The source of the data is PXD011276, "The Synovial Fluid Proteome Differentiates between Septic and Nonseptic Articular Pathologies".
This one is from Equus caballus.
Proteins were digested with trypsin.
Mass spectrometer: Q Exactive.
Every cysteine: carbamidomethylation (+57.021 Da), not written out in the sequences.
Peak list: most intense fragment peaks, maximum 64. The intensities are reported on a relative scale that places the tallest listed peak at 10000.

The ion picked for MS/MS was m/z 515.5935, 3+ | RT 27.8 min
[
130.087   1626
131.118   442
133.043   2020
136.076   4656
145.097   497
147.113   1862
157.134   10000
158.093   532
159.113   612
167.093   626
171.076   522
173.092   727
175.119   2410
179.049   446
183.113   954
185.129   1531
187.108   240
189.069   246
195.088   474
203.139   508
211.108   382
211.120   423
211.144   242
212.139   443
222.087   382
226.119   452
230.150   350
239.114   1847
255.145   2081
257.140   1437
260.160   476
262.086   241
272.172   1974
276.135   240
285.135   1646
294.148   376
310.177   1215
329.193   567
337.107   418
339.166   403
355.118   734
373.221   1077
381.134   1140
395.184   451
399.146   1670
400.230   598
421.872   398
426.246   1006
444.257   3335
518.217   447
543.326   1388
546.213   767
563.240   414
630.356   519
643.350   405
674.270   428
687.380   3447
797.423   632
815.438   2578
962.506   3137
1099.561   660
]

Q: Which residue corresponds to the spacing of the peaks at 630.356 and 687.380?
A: The residue matching the gap of 57.024 is glycine (G), residue mass 57.021.

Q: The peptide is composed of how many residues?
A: Length: 14 residues.

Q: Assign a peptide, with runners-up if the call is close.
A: ALCTHFQGSVATPR (confident)

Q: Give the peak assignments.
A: 133.043 (immonium C(cam)), 145.097 (AT-CO internal), 157.134 (a(2)), 158.093 (y(1)-NH3), 159.113 (SV-CO internal), 173.092 (AT internal), 175.119 (y(1)), 185.129 (b(2)), 187.108 (SV internal), 211.120 (TH-CO internal), 239.114 (TH internal), 255.145 (y(2)-NH3), 257.140 (HF-CO internal), 262.086 (CT internal), 272.172 (y(2)), 276.135 (FQ internal), 285.135 (HF internal), 373.221 (y(3)), 381.134 (CTH-H2O internal), 399.146 (CTH internal), 426.246 (y(4)-H2O), 444.257 (y(4)), 543.326 (y(5)), 546.213 (CTHF internal), 630.356 (y(6)), 687.380 (y(7)), 797.423 (y(8)-H2O), 815.438 (y(8)), 962.506 (y(9)), 1099.561 (y(10))

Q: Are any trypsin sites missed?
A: No missed cleavages.

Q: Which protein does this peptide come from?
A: Mannose-binding protein C (MBL2, F7CI62), residues 152 to 165 (not unique: other genes encoding it, 1).

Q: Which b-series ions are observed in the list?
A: b2.

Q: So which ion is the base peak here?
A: m/z 157.134 is identified as a(2), representing the first 2 residues (AL), charge 1+, minus CO.